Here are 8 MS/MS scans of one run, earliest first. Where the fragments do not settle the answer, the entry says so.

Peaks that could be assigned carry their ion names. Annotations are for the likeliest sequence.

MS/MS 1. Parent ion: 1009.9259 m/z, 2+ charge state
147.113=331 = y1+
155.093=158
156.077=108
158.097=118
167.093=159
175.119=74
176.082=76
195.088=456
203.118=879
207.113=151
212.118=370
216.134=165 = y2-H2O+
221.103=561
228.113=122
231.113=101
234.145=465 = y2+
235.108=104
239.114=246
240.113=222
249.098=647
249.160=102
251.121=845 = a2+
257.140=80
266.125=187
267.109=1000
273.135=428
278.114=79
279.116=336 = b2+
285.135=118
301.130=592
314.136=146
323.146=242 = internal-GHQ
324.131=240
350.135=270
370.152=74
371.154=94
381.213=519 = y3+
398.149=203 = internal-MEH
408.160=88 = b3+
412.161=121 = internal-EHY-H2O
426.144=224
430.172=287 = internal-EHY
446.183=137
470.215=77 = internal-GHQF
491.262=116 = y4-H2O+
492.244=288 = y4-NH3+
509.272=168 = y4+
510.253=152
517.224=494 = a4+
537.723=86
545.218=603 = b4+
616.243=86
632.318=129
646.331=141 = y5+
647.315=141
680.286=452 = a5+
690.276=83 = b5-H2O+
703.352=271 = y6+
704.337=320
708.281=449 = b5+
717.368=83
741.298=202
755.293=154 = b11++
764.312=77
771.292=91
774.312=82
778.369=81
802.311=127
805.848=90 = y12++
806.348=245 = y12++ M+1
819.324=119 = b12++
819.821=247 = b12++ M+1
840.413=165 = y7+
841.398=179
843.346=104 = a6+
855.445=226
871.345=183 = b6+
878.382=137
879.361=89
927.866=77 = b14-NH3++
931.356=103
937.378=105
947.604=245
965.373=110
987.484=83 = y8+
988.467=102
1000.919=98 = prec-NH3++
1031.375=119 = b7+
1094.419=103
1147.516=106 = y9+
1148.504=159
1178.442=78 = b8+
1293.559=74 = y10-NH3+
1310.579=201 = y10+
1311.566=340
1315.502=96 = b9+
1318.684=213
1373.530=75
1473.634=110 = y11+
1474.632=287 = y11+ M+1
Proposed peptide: FMEHYYC[Carbamidomethyl]FHGHQFSK selected as M+1 (prob. 0.85)
Intensity explained: 44%; Bond coverage: 13 of 14

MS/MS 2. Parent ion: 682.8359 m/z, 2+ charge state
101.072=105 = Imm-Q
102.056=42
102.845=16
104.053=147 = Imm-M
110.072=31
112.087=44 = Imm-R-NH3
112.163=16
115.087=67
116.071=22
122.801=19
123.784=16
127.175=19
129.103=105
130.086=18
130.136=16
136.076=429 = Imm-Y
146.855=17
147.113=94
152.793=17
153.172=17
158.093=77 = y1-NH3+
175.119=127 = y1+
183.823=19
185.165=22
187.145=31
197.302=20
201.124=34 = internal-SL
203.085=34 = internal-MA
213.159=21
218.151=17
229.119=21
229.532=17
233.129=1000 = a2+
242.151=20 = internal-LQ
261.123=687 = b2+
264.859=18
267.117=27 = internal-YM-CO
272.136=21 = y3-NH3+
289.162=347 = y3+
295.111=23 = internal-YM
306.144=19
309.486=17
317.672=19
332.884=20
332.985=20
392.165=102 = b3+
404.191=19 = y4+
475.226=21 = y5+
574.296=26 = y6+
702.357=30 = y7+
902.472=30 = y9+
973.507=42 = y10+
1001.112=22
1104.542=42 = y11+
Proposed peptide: PYMASLQVADGGR (prob. 0.99)
Error: +1.3 ppm; Intensity explained: 80%; Bond coverage: 9 of 12

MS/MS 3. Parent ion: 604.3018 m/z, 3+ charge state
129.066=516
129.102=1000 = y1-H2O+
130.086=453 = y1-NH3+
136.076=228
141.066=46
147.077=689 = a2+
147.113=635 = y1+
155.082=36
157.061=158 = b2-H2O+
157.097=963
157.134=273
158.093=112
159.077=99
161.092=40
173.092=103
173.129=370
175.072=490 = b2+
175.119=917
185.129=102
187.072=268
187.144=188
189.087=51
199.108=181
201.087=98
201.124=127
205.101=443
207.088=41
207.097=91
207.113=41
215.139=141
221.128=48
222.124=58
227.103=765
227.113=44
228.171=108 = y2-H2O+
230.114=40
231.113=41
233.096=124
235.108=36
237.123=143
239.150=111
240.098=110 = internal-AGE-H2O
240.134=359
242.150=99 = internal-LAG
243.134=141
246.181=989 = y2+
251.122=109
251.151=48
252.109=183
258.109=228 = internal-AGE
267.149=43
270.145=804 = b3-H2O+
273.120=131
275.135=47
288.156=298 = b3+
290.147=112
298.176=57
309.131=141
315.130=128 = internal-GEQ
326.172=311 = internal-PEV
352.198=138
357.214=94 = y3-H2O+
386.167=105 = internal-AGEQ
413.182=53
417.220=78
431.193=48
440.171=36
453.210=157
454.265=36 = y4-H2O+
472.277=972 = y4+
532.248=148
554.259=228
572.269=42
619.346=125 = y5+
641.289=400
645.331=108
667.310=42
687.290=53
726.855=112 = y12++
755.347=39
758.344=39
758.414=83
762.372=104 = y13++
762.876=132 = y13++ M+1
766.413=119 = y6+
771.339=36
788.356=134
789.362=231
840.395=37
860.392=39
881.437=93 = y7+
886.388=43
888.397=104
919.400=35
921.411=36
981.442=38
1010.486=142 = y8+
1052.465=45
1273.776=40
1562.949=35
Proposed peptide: SSLAGEQKQ[Deamidated]DFFPEVK (prob. 0.95)
Error: +2.8 ppm; Intensity explained: 44%; Bond coverage: 10 of 15

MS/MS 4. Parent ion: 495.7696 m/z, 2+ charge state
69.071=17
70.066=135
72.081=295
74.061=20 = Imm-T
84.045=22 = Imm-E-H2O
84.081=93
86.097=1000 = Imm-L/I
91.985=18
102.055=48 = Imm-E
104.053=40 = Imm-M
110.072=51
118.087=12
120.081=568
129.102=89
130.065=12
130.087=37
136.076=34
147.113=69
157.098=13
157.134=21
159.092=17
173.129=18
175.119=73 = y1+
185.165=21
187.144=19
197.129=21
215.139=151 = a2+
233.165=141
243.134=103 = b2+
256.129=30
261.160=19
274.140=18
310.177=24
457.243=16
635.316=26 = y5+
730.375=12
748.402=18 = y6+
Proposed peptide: LEITMLDR (prob. 0.25) or TLWLESNK (prob. 0.05)
Different peptides fit this precursor.

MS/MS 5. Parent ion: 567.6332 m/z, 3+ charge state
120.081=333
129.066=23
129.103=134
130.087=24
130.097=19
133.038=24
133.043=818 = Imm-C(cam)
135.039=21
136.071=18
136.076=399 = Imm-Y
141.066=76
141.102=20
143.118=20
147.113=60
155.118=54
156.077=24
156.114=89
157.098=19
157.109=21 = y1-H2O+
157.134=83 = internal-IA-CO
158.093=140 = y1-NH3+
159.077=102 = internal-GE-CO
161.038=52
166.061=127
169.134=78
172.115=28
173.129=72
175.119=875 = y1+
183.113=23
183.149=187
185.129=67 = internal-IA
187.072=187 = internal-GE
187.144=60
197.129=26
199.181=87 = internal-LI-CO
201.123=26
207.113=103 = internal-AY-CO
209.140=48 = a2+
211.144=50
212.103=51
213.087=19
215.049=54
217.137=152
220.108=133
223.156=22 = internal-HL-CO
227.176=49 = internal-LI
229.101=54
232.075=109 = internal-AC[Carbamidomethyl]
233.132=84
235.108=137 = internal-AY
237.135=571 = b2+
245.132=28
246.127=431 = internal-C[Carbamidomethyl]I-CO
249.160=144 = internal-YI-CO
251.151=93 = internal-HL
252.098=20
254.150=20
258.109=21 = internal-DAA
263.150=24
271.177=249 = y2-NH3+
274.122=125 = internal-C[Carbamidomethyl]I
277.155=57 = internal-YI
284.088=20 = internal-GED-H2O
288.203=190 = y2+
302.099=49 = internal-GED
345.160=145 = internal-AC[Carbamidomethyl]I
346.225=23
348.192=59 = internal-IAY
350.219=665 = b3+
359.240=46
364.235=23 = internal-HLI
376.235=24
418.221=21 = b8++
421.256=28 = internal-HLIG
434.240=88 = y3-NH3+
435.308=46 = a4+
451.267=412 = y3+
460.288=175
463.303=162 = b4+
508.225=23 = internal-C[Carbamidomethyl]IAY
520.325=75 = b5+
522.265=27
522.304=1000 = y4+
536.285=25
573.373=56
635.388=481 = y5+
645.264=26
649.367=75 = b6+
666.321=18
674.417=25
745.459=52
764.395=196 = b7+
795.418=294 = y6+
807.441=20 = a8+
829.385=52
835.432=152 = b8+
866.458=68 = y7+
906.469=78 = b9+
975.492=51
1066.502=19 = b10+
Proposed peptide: VHLIGEDAAC[Carbamidomethyl]IAYIR (prob. 0.99)
Error: +3.6 ppm; Intensity explained: 76%; Bond coverage: 13 of 14

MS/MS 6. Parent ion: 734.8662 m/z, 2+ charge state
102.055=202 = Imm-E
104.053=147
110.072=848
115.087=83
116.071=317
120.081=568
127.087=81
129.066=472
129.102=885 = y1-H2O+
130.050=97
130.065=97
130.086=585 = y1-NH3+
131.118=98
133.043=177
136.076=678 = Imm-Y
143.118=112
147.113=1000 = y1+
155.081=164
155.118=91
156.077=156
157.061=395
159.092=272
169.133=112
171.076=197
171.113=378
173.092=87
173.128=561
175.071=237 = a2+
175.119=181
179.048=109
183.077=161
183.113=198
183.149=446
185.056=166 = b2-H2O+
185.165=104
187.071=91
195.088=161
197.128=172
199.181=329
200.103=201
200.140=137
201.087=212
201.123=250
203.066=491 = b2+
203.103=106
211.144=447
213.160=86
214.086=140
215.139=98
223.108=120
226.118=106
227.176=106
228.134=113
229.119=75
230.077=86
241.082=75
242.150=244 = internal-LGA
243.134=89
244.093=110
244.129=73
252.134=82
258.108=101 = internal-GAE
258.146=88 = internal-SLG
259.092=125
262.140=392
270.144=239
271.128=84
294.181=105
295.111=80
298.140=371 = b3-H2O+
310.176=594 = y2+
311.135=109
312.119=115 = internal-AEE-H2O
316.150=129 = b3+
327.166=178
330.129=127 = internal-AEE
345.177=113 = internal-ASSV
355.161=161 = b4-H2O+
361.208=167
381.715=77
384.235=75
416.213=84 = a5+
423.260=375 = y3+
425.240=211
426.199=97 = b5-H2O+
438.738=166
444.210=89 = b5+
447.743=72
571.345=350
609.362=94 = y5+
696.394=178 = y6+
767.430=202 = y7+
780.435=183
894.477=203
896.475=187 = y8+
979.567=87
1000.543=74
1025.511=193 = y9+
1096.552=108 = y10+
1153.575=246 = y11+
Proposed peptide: N[Deamidated]SLGAEEASSVLYK (prob. 0.98)
Error: +5.8 ppm; Intensity explained: 38%; Bond coverage: 11 of 13

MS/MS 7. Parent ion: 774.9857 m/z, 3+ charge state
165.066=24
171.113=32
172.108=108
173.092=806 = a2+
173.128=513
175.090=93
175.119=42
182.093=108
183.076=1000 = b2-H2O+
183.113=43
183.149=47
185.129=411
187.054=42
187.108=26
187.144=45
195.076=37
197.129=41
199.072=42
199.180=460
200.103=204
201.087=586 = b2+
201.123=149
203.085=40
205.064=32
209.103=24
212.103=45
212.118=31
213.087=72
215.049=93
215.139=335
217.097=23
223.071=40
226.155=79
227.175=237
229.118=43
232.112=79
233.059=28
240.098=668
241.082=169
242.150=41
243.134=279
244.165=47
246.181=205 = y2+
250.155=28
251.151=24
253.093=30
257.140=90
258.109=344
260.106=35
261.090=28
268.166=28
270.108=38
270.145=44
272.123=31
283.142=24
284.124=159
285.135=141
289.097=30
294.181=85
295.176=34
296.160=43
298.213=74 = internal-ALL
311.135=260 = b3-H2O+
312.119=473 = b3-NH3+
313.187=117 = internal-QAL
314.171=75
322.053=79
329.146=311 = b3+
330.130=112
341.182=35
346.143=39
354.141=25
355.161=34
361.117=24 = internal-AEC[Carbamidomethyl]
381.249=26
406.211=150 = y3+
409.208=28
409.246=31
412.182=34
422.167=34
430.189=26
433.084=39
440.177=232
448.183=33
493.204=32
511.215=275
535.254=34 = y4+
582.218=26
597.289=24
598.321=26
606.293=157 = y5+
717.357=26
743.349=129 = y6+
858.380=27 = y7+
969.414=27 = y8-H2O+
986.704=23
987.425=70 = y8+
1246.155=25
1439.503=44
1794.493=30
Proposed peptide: AEQALLQC[Carbamidomethyl]C[Carbamidomethyl]DM[Oxidation]EDHAEC[Carbamidomethyl]VK (prob. 0.99)
Error: -1.4 ppm; Intensity explained: 37%; Bond coverage: 9 of 18

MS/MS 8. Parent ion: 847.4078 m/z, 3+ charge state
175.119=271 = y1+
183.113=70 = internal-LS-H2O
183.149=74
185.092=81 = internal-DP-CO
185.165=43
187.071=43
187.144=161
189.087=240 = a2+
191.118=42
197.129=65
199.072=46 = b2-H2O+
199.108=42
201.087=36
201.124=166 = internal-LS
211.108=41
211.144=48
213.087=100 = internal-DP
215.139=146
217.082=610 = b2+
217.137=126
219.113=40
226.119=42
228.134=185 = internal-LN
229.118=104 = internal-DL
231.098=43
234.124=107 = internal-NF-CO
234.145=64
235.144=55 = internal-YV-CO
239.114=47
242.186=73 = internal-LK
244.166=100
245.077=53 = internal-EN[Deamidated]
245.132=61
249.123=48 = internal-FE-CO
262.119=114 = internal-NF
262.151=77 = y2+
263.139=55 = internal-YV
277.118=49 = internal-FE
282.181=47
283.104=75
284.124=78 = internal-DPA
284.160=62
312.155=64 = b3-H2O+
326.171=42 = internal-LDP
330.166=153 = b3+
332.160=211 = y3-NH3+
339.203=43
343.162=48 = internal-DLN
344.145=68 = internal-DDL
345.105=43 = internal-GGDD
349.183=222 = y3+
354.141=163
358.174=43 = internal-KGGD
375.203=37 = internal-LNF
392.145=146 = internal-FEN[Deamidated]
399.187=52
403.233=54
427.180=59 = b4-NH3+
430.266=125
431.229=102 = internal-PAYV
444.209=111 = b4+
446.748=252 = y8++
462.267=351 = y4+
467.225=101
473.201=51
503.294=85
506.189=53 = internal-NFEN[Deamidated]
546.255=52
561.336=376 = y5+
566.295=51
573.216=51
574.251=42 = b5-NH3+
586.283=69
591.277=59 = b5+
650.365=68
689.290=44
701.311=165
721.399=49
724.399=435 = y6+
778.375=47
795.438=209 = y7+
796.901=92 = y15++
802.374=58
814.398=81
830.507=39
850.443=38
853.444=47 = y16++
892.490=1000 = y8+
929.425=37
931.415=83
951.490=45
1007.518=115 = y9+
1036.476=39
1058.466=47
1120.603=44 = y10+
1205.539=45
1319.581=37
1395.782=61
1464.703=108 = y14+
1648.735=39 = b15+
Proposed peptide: TDLNFEN[Deamidated]LKGGDDLDPAYVLSSR (prob. 0.90)
Error: -2.5 ppm; Intensity explained: 68%; Bond coverage: 17 of 22

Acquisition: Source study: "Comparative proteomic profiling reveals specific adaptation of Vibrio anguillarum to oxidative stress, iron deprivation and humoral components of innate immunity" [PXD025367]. Conditions of this sample: organism: Vibrio anguillarum. The sample was digested using trypsin. The instrument was Q Exactive, and the fragmentation method was HCD.